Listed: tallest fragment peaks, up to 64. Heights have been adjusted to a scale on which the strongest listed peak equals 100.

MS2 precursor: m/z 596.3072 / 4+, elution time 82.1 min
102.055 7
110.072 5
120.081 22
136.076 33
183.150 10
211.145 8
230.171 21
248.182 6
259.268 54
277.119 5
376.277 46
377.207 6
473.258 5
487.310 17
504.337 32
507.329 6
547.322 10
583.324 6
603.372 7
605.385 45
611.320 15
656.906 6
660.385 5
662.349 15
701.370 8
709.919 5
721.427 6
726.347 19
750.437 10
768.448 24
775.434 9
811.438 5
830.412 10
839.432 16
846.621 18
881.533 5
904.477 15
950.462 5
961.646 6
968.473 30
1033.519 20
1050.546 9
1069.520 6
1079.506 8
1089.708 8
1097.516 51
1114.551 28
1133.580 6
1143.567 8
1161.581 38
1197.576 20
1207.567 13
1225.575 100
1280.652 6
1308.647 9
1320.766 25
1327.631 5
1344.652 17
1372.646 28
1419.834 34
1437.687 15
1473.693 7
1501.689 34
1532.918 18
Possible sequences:
- [+229.1629]-M[+15.9949]PHN[+0.9840]LEEQFEIYTQK[+229.1629] (very strong, 98%)
Modifications: a TMT 6/10/11-plex tag on the N-terminus, oxidation on M1, deamidation on N4 and a TMT 6/10/11-plex tag on K15; Calculated mass: 2381.1979 Da; Explained intensity: 72%; Bonds covered: 13 of 14; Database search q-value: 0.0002; Protein match: Pyruvate dehydrogenase E1 component subunit alpha (pdhA, P21881); Protein's organism: Bacillus subtilis; Order not fixed by the main ion series: P2-H3
Ion assignments:
| m/z | ion |
|---|---|
| 102.055 | immonium E |
| 110.072 | immonium H |
| 120.081 | immonium F |
| 136.076 | immonium Y |
| 230.171 | whole tag |
| 277.119 | FE internal |
| 376.277 | y1 |
| 377.207 | b1 |
| 487.310 | y2-NH3 |
| 504.337 | y2 |
| 547.322 | b3-CH4SO |
| 583.324 | a3 |
| 605.385 | y3 |
| 611.320 | b3 |
| 662.349 | b4-CH4SO |
| 726.347 | b4 |
| 750.437 | y4-H2O |
| 768.448 | y4 |
| 775.434 | b5-CH4SO |
| 811.438 | a5 |
| 839.432 | b5 |
| 881.533 | y5 |
| 904.477 | b6-CH4SO |
| 950.462 | b6-H2O |
| 968.473 | b6 |
| 1033.519 | b7-CH4SO |
| 1069.520 | a7 |
| 1079.506 | b7-H2O |
| 1097.516 | b7 |
| 1161.581 | b8-CH4SO |
| 1197.576 | a8 |
| 1207.567 | b8-H2O |
| 1225.575 | b8 |
| 1308.647 | b9-CH4SO |
| 1344.652 | a9 |
| 1372.646 | b9 |
| 1437.687 | b10-CH4SO |
| 1473.693 | a10 |
| 1501.689 | b10 |

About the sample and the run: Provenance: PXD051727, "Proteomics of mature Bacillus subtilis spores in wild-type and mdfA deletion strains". Organism(s): Bacillus subtilis PY79. The sample: strain: PY79; material: mature spores; extract: high pH reversed-phase peptide fraction; fraction: 3. The protease here was trypsin. The data come from Orbitrap Fusion.